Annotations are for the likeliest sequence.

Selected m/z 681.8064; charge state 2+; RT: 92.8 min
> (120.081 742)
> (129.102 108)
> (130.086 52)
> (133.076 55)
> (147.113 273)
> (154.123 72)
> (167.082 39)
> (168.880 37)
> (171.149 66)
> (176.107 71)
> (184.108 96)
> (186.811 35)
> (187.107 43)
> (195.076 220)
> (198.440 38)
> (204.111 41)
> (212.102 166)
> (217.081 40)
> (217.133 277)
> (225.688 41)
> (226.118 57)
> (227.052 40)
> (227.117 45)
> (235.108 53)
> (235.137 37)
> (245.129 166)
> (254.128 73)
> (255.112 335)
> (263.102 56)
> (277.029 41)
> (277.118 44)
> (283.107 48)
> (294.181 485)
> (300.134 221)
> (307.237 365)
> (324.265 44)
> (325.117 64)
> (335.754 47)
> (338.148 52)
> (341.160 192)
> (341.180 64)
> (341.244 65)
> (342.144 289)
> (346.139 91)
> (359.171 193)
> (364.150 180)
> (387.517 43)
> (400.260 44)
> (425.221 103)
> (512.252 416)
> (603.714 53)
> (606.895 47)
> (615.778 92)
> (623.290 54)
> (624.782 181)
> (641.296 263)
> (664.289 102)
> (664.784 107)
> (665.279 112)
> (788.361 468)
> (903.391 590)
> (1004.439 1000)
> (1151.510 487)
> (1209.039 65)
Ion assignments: 147.113: y1 +K, 294.181: y2 +F, 425.221: y3 +M, 512.252: y4 +S, 641.296: y5 +E, 788.361: y6 +F, 903.391: y7 +D, 1004.439: y8 +T, 1151.510: y9 +F, 624.782: y10++ +P, 212.102: b2 +NP, 359.171: b3 +F, 129.102: y1-H2O, 130.086: y1-NH3, 623.290: y5-H2O, 615.778: y10-H2O++, 195.076: b2-NH3, 341.160: b3-H2O, 342.144: b3-NH3, 184.108: a2, 217.081: int(TD), 217.133: int(PF-CO), 235.108: int(DF-CO), 245.129: int(PF), 263.102: int(DF), 277.118: int(FE), 346.139: int(FTD-H2O), 364.150: int(FTD), 120.081: imm(F)
What it could be:
1. NPFTDFESMFK, probability 0.99
Chemical formula: C63H87N13O19S | Calculated monoisotopic mass: 1361.5962 Da | Intensity explained: 73% | Cleavages seen: 10 of 10 | From protein: Phasin domain-containing protein (THSYN_06765, A0A2K8U534) | Order taken from the database: none

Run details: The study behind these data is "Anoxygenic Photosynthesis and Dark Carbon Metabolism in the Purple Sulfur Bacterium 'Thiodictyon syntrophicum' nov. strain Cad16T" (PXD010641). The sample was prepared from Candidatus Thiodictyon syntrophicum str. Cad16. The sample: strain: Cad16T; genome: GCA_002813775.1; material: cells from in situ dialysis bag culture; medium: autotrophic Pfennig's medium II; setting: Lake Cadagno chemocline, in situ. The proteins were cleaved with trypsin. Acquisition: HCD on Q Exactive.